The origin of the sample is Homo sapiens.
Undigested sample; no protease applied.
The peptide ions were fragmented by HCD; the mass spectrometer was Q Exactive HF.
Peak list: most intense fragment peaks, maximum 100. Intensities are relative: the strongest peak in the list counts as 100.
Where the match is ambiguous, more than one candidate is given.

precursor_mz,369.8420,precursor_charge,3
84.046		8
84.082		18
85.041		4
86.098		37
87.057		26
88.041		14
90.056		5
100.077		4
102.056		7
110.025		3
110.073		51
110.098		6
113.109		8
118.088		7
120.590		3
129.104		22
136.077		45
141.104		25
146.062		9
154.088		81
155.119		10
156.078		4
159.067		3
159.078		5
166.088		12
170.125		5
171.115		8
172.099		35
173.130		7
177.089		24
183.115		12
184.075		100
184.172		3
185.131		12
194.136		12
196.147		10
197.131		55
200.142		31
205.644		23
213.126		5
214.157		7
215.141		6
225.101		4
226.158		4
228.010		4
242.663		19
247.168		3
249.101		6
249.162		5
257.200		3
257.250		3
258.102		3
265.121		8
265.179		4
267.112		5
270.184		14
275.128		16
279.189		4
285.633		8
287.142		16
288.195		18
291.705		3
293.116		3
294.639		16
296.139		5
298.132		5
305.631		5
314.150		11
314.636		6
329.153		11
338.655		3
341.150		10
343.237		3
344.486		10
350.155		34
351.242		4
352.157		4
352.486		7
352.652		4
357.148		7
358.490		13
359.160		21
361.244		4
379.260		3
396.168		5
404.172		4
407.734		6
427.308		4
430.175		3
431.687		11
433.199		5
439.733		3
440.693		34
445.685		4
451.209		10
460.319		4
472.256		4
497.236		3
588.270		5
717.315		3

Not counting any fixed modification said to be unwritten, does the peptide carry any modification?
No modification to report.

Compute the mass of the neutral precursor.
A neutral mass of 1106.504 Da follows from (m/z − 1.00728) × 3.

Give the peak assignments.
imm(E-H2O) at 84.046, imm(L/I) at 86.098, a1 at 87.057, y1 at 90.056, imm(E) at 102.056, imm(H) at 110.073, imm(Y) at 136.077, y2-H2O at 159.078, y2 at 177.089, a2 at 200.142, y5-H2O++ at 285.633, y5++ at 294.639, y3-H2O at 296.139, y3 at 314.150, b5++ at 329.153, y6-H2O++ at 350.155, y6++ at 359.160, int EHH at 404.172, int YEH at 430.175, y7-H2O++ at 431.687, y4-H2O at 433.199, y7++ at 440.693, y4 at 451.209, y8++ at 497.236, y5 at 588.270, y6 at 717.315

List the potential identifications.
NLYEHHHSA (confidence 99%)